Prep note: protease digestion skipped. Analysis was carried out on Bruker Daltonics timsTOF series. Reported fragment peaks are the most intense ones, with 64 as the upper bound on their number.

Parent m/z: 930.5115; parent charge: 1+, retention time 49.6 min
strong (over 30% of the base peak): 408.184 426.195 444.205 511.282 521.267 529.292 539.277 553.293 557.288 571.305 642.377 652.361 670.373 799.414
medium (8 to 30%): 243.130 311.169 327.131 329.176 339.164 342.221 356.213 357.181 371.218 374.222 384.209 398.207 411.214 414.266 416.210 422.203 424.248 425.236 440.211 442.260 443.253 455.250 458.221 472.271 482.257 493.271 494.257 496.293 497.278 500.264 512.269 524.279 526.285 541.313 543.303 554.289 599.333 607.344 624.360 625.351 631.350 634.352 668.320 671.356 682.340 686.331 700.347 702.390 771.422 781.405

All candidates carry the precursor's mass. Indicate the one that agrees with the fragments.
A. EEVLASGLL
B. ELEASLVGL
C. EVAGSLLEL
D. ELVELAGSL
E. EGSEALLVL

Answer: C

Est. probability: 99%
Ion assignments: 243.130 y2-H2O+, 329.176 a4+, 339.164 b4-H2O+, 356.213 y3-H2O+, 357.181 b4+, 374.222 y3+, 416.210 a5+, 426.195 b5-H2O+, 443.253 internal SLLE, 444.205 b5+, 529.292 a6+, 539.277 b6-H2O+, 557.288 b6+, 631.350 y6+, 642.377 a7+, 652.361 b7-H2O+, 670.373 b7+, 702.390 y7+, 771.422 a8+, 781.405 b8-H2O+, 799.414 b8+